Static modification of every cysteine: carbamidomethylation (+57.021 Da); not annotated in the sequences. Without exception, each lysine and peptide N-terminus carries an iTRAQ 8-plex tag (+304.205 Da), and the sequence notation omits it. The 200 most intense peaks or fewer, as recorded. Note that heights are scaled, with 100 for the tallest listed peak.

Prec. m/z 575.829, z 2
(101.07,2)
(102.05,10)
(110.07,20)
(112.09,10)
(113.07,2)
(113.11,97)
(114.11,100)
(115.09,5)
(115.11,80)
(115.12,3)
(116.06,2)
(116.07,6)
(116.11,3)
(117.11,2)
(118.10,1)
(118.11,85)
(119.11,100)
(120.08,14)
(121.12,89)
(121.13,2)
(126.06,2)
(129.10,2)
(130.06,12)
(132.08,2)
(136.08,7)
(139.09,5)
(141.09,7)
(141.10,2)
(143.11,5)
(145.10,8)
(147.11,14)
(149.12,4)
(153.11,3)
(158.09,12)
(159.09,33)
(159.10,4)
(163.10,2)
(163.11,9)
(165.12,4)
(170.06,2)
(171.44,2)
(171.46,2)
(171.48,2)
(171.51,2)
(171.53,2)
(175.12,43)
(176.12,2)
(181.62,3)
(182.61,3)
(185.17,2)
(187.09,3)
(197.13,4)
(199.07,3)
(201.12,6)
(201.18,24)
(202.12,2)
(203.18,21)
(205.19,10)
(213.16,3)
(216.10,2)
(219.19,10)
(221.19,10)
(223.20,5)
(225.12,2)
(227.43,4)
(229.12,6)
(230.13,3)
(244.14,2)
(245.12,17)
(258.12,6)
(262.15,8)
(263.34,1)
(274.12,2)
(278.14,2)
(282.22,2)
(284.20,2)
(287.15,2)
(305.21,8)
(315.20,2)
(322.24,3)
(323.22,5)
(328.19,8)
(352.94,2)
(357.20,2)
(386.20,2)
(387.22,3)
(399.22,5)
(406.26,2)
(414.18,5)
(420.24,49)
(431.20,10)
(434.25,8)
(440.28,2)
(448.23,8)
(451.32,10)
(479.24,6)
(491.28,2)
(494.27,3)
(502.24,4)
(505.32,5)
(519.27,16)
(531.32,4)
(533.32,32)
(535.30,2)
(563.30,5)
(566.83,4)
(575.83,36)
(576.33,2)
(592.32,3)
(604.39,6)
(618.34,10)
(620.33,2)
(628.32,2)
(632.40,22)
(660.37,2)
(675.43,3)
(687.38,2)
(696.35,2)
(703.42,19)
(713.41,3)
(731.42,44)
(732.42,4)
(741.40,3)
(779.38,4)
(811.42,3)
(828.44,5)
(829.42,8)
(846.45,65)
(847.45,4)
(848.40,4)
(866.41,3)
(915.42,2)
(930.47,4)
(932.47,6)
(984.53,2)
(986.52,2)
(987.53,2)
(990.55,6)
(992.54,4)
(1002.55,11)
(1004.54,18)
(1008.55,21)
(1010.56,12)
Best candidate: DLVAWSR, 99%
Modifications: only the fixed ones; Monoisotopic mass: 1149.6449 Da; Explained intensity: 61%; Measured neutral mass: 1149.643 Da; Order not shown by the fragments: none
Peak assignments: 112.09: Imm-R-NH3, 113.11: tag reporter, 114.11: tag reporter, 115.11: tag reporter, 115.12: tag reporter, 116.11: tag reporter, 117.11: tag reporter, 118.10: tag reporter, 118.11: tag reporter, 119.11: tag reporter, 121.12: tag reporter, 158.09: y1-NH3, 159.09: Imm-W, 175.12: y1, 244.14: y2-H2O, 245.12: y2-NH3, 262.15: y2, 284.20: LVA internal, 420.24: b1, 431.20: y3-NH3, 448.23: y3, 502.24: y4-NH3, 505.32: a2, 519.27: y4, 533.32: b2, 566.83: prec-H2O²⁺, 575.83: prec²⁺, 576.33: prec²⁺ iso1, 604.39: a3, 618.34: y5, 632.40: b3, 675.43: a4, 703.42: b4, 713.41: y6-H2O, 731.42: y6, 732.42: y6 iso1

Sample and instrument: Organism of origin: Capra hircus. Experimental condition: strain: Anhui white goat; material: ovary; itraq mix: prepubertal and pubertal ovaries. The peptides result from digestion with trypsin. The mass spectrometer was Q Exactive HF.